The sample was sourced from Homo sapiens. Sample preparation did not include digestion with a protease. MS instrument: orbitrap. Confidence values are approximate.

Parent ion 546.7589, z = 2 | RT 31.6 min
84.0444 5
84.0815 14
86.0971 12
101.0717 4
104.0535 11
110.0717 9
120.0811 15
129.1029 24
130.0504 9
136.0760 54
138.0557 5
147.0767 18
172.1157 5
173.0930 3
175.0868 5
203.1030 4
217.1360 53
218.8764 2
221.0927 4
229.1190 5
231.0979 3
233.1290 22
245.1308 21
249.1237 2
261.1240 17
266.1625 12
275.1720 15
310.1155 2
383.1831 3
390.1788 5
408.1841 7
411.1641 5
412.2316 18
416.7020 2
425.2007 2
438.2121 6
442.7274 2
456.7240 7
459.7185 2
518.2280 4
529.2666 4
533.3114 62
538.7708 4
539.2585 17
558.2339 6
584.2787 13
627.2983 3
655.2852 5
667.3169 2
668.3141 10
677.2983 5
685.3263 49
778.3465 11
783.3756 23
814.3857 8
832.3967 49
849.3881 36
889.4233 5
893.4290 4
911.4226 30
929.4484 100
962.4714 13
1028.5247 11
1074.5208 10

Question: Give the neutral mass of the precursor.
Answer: 1091.503 Da, which is the difference m/z − 1.00728 multiplied by 2.

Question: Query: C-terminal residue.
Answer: Glutamine [Q].

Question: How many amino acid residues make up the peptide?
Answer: It contains 9 residues.

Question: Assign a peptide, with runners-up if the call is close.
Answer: {"YPFTGDHKQ": "secure"}

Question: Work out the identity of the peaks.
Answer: y1 at 147.0767, y2 at 275.1720, y3 at 412.2316, y5 at 584.2787, y6 at 685.3263, y7 at 832.3967, y7++ at 416.7020, y8 at 929.4484, b2 at 261.1240, y1-NH3 at 130.0504, y6-H2O at 667.3169, y7-H2O at 814.3857, b3-H2O at 390.1788, a2 at 233.1290, int PF-CO at 217.1360, int PF at 245.1308, int FT at 249.1237, int HK at 266.1625, int GDH at 310.1155, int TGDH at 411.1641, int GDHK at 438.2121, int PFTGD at 518.2280, int PFTGDH at 655.2852, immonium Q-NH3 at 84.0444, immonium K-NH3 at 84.0815, immonium Q at 101.0717, immonium H at 110.0717, immonium F at 120.0811, immonium Y at 136.0760

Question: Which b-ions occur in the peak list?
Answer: b2.

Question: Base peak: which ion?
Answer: Ion y8 is the peak at m/z 929.4484: the last 8 residues (PFTGDHKQ), charge 1+.

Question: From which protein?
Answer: ATP-citrate synthase (ACLY, P53396), residues 531 to 539.